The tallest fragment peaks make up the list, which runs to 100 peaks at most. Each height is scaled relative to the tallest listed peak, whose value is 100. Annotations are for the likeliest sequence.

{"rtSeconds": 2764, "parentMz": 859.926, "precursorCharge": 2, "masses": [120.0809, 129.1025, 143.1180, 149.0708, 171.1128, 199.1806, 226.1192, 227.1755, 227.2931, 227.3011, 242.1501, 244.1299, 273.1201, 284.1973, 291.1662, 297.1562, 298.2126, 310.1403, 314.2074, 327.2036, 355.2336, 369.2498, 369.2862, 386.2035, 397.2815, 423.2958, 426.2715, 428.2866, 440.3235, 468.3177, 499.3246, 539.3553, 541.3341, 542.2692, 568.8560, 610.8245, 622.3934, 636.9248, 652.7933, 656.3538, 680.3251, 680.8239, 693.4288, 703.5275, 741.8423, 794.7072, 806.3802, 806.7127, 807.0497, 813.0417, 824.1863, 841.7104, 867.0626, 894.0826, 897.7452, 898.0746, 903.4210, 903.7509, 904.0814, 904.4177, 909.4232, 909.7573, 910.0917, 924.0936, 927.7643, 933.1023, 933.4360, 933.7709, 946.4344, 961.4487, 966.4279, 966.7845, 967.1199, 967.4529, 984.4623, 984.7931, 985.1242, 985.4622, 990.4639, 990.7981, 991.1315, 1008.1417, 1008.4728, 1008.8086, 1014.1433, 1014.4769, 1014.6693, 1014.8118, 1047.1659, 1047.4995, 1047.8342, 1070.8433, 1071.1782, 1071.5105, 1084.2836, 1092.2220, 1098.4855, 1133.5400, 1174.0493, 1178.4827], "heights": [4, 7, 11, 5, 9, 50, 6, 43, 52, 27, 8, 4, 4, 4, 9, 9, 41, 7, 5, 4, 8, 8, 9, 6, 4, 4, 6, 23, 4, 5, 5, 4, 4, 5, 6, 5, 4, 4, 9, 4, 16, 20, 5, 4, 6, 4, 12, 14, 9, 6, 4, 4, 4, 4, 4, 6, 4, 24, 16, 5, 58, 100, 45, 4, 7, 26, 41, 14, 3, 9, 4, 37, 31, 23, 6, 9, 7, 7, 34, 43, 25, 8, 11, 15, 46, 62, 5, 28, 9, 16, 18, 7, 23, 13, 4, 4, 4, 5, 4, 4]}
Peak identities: nothing assigned
Possible peptides: no peptide assigned
Observed mass: 1717.837 Da

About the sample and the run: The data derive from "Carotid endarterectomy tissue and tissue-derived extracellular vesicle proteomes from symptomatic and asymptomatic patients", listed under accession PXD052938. Taxon: Homo sapiens. Carotid endarterectomy specimens from symptomatic and asymptomatic patients were dissected into the maximally diseased plaque zone and adjacent marginal zones. Extracellular vesicles were isolated from each region and profiled by label-free proteomics alongside a subset of intact tissues. The aim is to see how the plaque vesicle proteome differs by symptom status and tissue region. Digested with trypsin. Data were collected with HCD fragmentation on Orbitrap Exploris 480.